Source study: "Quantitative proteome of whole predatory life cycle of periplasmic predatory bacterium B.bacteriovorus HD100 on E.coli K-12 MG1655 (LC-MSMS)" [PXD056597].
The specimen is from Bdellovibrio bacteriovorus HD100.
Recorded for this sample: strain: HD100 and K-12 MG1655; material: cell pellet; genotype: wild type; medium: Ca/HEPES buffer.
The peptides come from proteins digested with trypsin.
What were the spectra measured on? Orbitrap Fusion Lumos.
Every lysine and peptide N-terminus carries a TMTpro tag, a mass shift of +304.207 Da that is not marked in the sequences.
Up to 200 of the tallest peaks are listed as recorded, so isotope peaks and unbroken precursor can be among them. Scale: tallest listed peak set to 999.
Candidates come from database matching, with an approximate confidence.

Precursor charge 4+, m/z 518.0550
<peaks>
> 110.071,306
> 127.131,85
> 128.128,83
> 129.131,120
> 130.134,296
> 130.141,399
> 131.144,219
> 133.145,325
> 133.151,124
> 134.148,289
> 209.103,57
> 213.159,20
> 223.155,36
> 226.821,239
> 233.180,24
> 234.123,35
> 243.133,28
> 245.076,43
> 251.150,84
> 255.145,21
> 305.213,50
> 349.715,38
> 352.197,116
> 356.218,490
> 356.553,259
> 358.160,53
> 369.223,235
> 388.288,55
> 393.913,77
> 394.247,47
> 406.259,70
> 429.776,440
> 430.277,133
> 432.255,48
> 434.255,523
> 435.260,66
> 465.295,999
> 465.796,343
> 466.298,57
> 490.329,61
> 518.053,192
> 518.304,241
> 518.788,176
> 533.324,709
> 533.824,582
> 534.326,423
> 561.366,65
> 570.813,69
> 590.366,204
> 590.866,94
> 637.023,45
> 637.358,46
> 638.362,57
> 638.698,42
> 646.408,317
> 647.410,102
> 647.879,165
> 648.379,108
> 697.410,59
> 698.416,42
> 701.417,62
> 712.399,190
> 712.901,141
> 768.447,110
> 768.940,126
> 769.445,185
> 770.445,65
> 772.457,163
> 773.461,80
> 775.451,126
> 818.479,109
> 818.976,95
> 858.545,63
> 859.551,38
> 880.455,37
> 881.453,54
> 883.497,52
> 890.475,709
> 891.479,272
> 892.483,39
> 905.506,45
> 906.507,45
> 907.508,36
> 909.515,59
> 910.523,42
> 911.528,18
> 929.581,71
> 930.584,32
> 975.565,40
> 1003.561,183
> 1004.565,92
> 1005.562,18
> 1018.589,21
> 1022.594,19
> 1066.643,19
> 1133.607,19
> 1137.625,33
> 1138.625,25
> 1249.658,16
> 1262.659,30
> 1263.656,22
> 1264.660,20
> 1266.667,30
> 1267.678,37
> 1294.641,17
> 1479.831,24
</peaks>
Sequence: EVLEDLHAGKPPR, firm
PTMs: only the fixed ones
Elemental formula: C80[13C]14H155N21[15N]4O26
Explained intensity: 82%
Cleavages seen: 9 of 12
Precursor neutral mass: 2068.191 Da
Order not fixed by the main ion series: G9-K10, P11-R13
Assigned peaks: 110.071 immonium H, 127.131 tag reporter, 128.128 tag reporter, 129.131 tag reporter, 130.134 tag reporter, 130.141 tag reporter, 131.144 tag reporter, 133.145 tag reporter, 133.151 tag reporter, 134.148 tag reporter, 209.103 int HA, 213.159 int VL, 223.155 int LH-CO, 243.133 int LE, 245.076 int ED, 251.150 int LH, 255.145 y2-NH3, 305.213 tag ion, 352.197 y3-NH3, 356.218 y7+++, 356.553 y7+++ M+1, 358.160 int LED, 369.223 y3, 393.913 y8+++, 394.247 y8+++ M+1, 406.259 a1, 429.776 y5++, 430.277 y5++ M+1, 432.255 y9+++, 434.255 b1, 435.260 b1 M+1, 465.295 y6++, 465.796 y6++ M+1, 466.298 y6++ M+2, 490.329 int GK, 518.053 precursor++++, 518.304 precursor++++ M+1, 533.324 b2, 534.326 b2 M+1, 561.366 int AGK, 570.813 b7++, 590.366 y8++, 590.866 y8++ M+1, 646.408 b3, 647.410 b3 M+1, 647.879 y9++, 648.379 y9++ M+1, 712.399 y10++, 712.901 y10++ M+1, 768.940 y11++, 769.445 y11++ M+1, 775.451 b4, 818.479 y12++, 818.976 y12++ M+1, 858.545 y5, 859.551 y5 M+1, 890.475 b5, 891.479 b5 M+1, 892.483 b5 M+2, 929.581 y6, 930.584 y6 M+1, 975.565 a6, 1003.561 b6, 1004.565 b6 M+1, 1005.562 b6 M+2, 1066.643 y7